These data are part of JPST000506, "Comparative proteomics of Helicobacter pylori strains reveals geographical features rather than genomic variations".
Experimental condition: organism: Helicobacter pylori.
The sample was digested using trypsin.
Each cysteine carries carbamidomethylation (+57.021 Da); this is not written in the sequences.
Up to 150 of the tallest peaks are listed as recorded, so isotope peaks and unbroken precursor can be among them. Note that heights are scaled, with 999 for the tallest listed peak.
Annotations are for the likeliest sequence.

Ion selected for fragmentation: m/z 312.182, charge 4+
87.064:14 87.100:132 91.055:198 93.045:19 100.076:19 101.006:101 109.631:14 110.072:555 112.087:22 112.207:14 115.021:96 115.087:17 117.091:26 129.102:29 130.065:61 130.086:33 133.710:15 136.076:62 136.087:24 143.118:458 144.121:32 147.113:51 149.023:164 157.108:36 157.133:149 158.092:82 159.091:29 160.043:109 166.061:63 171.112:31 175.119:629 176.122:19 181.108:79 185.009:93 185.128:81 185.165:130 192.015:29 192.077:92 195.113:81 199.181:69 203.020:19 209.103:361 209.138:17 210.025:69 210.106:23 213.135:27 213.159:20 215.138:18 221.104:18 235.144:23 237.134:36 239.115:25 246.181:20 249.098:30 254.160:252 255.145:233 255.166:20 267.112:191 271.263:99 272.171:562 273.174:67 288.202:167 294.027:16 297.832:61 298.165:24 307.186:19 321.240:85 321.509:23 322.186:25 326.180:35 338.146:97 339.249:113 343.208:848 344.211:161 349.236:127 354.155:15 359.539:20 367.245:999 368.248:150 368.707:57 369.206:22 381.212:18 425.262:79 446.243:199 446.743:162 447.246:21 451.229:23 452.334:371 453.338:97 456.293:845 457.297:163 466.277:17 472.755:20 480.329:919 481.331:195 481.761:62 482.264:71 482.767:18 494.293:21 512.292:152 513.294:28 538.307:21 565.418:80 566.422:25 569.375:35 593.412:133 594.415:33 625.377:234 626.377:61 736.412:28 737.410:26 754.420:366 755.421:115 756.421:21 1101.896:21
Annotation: 175.119 [y1] | 288.202 [y2] | 425.262 [y3] | 213.135 [y3++] | 512.292 [y4] | 625.377 [y5] | 754.420 [y6] | 446.243 [y7++] | 297.832 [y7+++] | 481.761 [y8++] | 321.509 [y8+++] | 538.307 [y9++] | 171.112 [b2] | 157.108 [y1-H2O] | 158.092 [y1-NH3] | 736.412 [y6-H2O] | 368.707 [y6-H2O++] | 472.755 [y8-H2O++] | 143.118 [a2] | 322.186 [int. IAH] | 338.146 [int. AHE] | 451.229 [int. IAHE] | 110.072 [immonium H] | 112.087 [immonium R-NH3] | 144.121 [a2 isotope] | 176.122 [y1 isotope] | 298.165 [y7+++ isotope] | 369.206 [y6-H2O++ isotope] | 446.743 [y7++ isotope] | 447.246 [y7++ 2nd isotope] | 482.264 [y8++ isotope] | 482.767 [y8++ 2nd isotope] | 513.294 [y4 isotope] | 626.377 [y5 isotope] | 737.410 [y6-H2O isotope] | 755.421 [y6 isotope] | 756.421 [y6 2nd isotope]
First choice: AVIAHELSHIR [0.99]
Modifications: none
Molecular formula: C55H92N18O15
Matched intensity: 29%
Bond coverage: 9 of 10
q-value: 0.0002
Protein match: Protease HtpX homolog (htpX, O25582)
Organism: Helicobacter pylori
Measured neutral mass: 1244.699 Da
Order not fixed by the main ion series: A1-V2
Looks chimeric with: RPLLIAPR (3+, m/z 312.54): 254.160 [b2] | 272.171 [y2] | 343.208 [y3] | 367.245 [b3] | 456.293 [y4] | 480.329 [b4] | 569.375 [y5] | 593.412 [b5]